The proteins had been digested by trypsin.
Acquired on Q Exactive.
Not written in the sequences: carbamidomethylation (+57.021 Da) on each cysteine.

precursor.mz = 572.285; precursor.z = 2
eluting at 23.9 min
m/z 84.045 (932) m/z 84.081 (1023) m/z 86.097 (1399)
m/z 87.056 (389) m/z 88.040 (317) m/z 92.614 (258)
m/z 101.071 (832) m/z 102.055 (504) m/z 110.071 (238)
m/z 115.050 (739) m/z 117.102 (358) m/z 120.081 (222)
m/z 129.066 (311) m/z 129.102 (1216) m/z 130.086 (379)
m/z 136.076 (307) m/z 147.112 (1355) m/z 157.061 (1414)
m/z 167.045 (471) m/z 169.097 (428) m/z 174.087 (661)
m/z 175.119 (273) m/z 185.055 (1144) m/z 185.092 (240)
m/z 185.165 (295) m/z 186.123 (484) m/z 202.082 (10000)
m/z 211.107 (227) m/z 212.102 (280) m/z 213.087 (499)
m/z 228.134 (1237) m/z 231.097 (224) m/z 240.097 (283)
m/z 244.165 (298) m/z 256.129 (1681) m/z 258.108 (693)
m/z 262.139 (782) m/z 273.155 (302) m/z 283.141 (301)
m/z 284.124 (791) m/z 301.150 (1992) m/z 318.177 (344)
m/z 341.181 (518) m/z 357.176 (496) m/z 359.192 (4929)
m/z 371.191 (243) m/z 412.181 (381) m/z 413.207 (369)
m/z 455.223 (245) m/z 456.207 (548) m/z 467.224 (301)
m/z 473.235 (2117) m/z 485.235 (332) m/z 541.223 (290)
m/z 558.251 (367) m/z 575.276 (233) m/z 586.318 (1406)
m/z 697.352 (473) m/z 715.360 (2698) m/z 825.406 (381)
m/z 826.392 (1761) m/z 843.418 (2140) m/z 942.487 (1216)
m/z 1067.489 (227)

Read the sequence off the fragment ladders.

A precursor at m/z 572.285 with charge 2+ means a neutral mass of 1142.555 Da.

y ions in order from the C-terminus, measured from water plus a proton (19.018):
y1 147.112: +128.094 = K
y2 262.139: +115.027 = D
y3 359.192: +97.053 = P
y4 473.235: +114.043 = N
y5 586.318: +113.083 = L/I
y6 715.360: +129.042 = E
y7 843.418: +128.058 = Q
y8 942.487: +99.069 = V
The gap from the last y ion to the whole peptide (MH+) is 201.08, which corresponds to a gap that fits N + S (order open)

b ions in order from the N-terminus, measured from a proton (1.007):
b2 202.082: +201.075 = a gap that fits N + S (order open)
b3 301.150: +99.068 = V
b5 558.251: +257.101 = a gap that fits A + W, or C(+57.02) + P, or E + Q (order open)

That gives <201.075>VQELNPDK; these steps do not settle the rest. Mass does not tell L from I, so L stands for either.

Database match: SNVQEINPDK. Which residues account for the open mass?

- SN: calculated 201.075, observed 201.075
Calculated mass 1142.557 Da; observed 1142.555 Da.

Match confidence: high
Peak labels: 147.112 y1, 262.139 y2, 359.192 y3, 473.235 y4, 586.318 y5, 715.360 y6, 843.418 y7, 942.487 y8, 202.082 b2, 301.150 b3, 558.251 b5, 129.102 y1-H2O, 130.086 y1-NH3, 341.181 y3-H2O, 455.223 y4-H2O, 456.207 y4-NH3, 697.352 y6-H2O, 825.406 y7-H2O, 826.392 y7-NH3, 413.207 y7-H2O(2+), 185.055 b2-NH3, 283.141 b3-H2O, 284.124 b3-NH3, 412.181 b4-NH3, 541.223 b5-NH3, 174.087 a2, 273.155 a3, 185.092 PD-CO internal, 212.102 NP internal, 213.087 PD internal, 228.134 VQ internal, 240.097 QE-H2O internal, 258.108 QE internal, 357.176 VQE internal, 371.191 QEI internal, 485.235 QEIN internal, 84.045 imm E-H2O, 84.081 imm K-NH3, 86.097 imm L/I, 87.056 imm N, 88.040 imm D, 101.071 imm Q, 102.055 imm E